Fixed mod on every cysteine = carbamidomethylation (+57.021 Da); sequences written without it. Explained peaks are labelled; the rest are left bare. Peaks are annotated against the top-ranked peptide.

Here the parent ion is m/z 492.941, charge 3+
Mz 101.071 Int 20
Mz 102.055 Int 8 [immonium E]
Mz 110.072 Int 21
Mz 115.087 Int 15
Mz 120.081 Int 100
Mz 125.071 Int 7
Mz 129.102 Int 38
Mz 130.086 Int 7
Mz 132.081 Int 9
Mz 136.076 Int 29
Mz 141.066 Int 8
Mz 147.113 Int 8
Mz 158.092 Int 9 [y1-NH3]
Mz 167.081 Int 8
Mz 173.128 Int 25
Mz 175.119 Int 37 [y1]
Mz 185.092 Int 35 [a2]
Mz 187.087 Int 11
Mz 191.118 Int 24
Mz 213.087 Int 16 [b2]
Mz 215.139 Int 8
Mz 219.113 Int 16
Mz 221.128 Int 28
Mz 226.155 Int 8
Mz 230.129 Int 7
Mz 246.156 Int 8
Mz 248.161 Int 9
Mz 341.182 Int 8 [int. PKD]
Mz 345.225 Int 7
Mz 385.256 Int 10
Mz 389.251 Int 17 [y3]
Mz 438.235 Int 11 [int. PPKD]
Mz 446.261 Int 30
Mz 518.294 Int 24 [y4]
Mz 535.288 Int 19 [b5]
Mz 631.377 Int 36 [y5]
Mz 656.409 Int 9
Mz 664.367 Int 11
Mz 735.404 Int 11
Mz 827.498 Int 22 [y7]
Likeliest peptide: DPPPKDPVIETIR (99%)
Bonds covered: 7 of 12 | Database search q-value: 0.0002

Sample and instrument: The sample was obtained from Rattus norvegicus. Experimental condition: method: nanoLC-MS/MS, data-dependent acquisition, label-free. Protease for the digest: trypsin.